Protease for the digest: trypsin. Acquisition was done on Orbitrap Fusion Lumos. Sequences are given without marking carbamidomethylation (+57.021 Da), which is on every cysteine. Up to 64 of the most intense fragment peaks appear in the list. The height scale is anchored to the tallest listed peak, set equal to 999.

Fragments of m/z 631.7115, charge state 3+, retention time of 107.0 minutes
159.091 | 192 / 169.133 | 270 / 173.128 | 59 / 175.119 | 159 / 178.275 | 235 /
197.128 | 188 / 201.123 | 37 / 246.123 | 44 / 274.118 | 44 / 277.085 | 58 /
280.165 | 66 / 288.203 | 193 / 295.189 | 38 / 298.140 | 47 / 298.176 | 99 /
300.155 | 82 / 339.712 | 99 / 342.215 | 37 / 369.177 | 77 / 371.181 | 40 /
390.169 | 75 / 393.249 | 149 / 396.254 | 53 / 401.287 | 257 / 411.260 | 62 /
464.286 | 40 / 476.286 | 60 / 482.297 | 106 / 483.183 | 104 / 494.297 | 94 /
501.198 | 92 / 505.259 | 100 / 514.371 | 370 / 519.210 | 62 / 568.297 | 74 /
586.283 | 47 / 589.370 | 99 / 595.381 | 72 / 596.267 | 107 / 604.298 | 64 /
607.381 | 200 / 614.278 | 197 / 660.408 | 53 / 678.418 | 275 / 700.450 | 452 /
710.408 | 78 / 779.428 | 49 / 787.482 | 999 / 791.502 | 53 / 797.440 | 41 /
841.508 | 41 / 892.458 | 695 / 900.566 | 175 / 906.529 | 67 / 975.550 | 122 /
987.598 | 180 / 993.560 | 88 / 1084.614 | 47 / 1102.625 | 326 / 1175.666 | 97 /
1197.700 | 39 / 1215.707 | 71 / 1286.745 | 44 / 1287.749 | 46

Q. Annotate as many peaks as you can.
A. 175.12 = y1 +R | 288.20 = y2 +L | 401.29 = y3 +L | 514.37 = y4 +L | 700.45 = y5 +W | 787.48 = y6 +S | 900.57 = y7 +L | 987.60 = y8 +S | 1102.63 = y9 +D | 1215.71 = y10 +L | 1286.75 = y11 +A | 197.13 = b2 +PV | 393.25 = b4 +PV | 494.30 = b5 +T | 607.38 = b6 +I | 678.42 = b7 +A | 791.50 = b8 +L | 906.53 = b9 +D | 993.56 = b10 +S | 342.22 = y5-NH3^2 | 1084.61 = y9-H2O | 1197.70 = y10-H2O | 476.29 = b5-H2O | 589.37 = b6-H2O | 660.41 = b7-H2O | 975.55 = b10-H2O | 1175.67 = b12-H2O | 169.13 = a2 | 173.13 = internal VT-CO | 201.12 = internal VT | 246.12 = internal SW-CO | 274.12 = internal SW | 280.17 = internal PVT-H2O | 298.18 = internal PVT | 300.16 = internal ALD | 411.26 = internal PVTI | 482.30 = internal PVTIA | 595.38 = internal PVTIAL | 159.09 = W immonium | 1287.75 = y11 iso1

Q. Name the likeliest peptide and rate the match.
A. PVPVTIALDSLSWLLLR
Chance of being right: 99%